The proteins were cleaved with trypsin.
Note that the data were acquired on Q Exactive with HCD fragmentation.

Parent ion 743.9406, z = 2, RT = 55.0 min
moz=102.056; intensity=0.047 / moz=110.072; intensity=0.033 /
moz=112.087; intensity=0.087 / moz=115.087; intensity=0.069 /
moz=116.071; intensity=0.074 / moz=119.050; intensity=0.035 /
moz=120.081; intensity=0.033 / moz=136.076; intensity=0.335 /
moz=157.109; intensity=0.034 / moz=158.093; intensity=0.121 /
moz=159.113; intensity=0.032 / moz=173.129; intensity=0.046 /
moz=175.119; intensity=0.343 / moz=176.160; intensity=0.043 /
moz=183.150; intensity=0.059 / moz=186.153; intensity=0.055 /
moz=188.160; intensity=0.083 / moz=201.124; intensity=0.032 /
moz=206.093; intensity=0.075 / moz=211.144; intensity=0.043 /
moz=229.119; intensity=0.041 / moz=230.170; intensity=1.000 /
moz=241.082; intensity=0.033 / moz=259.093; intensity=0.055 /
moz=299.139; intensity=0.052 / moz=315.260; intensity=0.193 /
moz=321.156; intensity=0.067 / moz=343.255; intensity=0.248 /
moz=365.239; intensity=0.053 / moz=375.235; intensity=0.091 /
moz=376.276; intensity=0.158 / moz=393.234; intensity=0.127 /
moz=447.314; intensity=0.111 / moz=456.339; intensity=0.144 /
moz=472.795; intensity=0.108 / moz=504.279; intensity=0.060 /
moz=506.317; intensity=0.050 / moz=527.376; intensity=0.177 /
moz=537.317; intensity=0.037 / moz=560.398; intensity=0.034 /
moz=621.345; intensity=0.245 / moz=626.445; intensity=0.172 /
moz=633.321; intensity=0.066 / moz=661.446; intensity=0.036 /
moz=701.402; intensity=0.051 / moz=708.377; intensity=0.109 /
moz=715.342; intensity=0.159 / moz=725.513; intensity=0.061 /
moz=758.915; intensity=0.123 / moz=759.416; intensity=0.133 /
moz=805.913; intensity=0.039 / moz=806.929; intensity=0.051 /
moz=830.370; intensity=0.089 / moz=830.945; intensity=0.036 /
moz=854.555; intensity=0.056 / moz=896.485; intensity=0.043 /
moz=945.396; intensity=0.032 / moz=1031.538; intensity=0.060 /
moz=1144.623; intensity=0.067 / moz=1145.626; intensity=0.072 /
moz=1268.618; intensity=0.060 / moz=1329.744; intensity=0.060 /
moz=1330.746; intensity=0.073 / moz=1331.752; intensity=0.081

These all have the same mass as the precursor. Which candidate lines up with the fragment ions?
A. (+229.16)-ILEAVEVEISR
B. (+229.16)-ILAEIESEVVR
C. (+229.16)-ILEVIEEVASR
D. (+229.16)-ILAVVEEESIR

Choice D, (+229.16)-ILAVVEEESIR. Ion matches (b and y): 7 for A, 6 for B, 5 for C and 12 for D.

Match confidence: 99%
Fragment assignments: imm E at 102.056; imm R-NH3 at 112.087; y1-H2O at 157.109; y1-NH3 at 158.093; y1 at 175.119; whole tag at 230.170; a1 at 315.260; b1 at 343.255; y3 at 375.235; b2 at 456.339; y4 at 504.279; b3 at 527.376; b4 at 626.445; y5 at 633.321; b5 at 725.513; b6 at 854.555; y9 at 1031.538; y10 at 1144.623; y10 M+1 at 1145.626